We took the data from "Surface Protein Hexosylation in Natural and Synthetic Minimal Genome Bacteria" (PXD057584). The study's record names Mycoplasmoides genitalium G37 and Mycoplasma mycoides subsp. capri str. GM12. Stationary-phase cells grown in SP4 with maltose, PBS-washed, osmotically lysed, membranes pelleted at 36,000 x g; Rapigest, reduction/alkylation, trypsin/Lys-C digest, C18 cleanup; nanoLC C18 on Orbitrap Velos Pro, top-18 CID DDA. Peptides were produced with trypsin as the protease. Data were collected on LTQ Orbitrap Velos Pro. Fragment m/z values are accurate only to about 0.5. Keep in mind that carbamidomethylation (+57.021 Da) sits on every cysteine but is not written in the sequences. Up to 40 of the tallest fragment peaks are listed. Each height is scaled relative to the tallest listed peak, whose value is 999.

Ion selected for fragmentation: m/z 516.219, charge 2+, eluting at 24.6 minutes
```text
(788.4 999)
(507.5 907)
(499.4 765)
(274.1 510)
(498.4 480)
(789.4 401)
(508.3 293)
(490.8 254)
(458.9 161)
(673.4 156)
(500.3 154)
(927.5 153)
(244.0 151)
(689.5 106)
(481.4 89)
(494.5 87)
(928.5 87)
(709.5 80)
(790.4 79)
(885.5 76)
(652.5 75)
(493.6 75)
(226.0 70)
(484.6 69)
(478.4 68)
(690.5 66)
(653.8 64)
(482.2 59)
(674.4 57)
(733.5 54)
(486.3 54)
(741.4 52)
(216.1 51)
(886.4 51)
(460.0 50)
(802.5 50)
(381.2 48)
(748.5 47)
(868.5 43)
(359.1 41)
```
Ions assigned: 381.2 -> y3, 673.4 -> y5, 788.4 -> y6, 244.0 -> b2, 359.1 -> b3, 885.5 -> b7, 226.0 -> b2-H2O, 868.5 -> b7-NH3, 216.1 -> a2, 507.5 -> precursor-H2O^2, 674.4 -> y5 13C, 789.4 -> y6 13C, 886.4 -> b7 13C
Sequences that fit:
  NEDYEYAK (secure, 99%)
Modified residues: none
Formula: C45H62N10O18
Calculated mass: 1030.4244 Da
Explained intensity: 43%
Cleavages seen: 4 of 7
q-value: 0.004
Source protein: P60 surface lipoprotein (TS59_0011, A0AAE2JT50)